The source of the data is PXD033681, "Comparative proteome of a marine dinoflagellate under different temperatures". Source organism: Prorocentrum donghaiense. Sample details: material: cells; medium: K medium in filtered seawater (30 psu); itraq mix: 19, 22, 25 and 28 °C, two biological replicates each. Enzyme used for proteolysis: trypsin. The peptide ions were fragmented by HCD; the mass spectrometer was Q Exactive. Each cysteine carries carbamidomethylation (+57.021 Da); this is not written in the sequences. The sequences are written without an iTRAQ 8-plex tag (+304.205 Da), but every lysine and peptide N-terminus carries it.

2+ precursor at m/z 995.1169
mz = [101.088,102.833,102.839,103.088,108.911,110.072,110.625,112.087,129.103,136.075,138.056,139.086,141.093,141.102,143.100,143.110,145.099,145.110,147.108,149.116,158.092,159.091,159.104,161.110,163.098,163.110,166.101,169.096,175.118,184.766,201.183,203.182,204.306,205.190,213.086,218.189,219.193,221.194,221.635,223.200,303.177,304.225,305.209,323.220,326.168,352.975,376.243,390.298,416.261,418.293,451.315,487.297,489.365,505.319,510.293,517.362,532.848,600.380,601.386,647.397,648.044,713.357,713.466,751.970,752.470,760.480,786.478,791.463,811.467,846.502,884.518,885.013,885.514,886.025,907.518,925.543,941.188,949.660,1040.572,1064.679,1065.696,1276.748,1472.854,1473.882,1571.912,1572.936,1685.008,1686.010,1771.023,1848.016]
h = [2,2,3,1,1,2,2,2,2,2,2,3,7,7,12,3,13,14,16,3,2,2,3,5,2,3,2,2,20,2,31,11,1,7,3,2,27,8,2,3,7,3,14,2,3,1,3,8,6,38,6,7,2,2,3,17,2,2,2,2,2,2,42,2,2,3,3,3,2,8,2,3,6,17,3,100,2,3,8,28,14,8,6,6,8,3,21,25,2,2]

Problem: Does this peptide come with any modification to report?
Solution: No modification to report.

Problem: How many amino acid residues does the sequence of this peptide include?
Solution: It has 13 residues.

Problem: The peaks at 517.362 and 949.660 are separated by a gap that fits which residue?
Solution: The match is lysine (K) with an iTRAQ 8-plex tag: gap 432.298, residue mass 432.300.

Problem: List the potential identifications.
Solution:
1. LVKDPDLLALGAR (99%)

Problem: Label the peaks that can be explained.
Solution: {"y1": 175.12, "y3": 303.18, "y4": 416.26, "y5": 487.30, "y6": 600.38, "y7": 713.47, "y9": 925.54, "y10": 1040.57, "y11": 1472.85, "y12": 1571.91, "y12(2+)": 786.48, "b1": 418.29, "b2": 517.36, "b3": 949.66, "b4": 1064.68, "b6": 1276.75, "b8(2+)": 751.97, "y1-17": 158.09, "y8-17": 811.47, "y9-18": 907.52, "a1": 390.30, "a2": 489.37, "int(DP)": 213.09, "int(PDL)": 326.17, "int(PDLLA)": 510.29, "int(VKD)": 647.40, "imm(R-17)": 112.09, "whole tag": 305.21, "b8(2+)+i": 752.47}

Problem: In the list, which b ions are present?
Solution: b1, b2, b3, b4, b6 and b8.

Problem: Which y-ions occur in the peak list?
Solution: y1, y3, y4, y5, y6, y7, y9, y10, y11 and y12.

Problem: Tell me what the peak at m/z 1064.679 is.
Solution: Peak m/z 1064.679 -> b4: the first 4 residues (LVKD), charge 1+.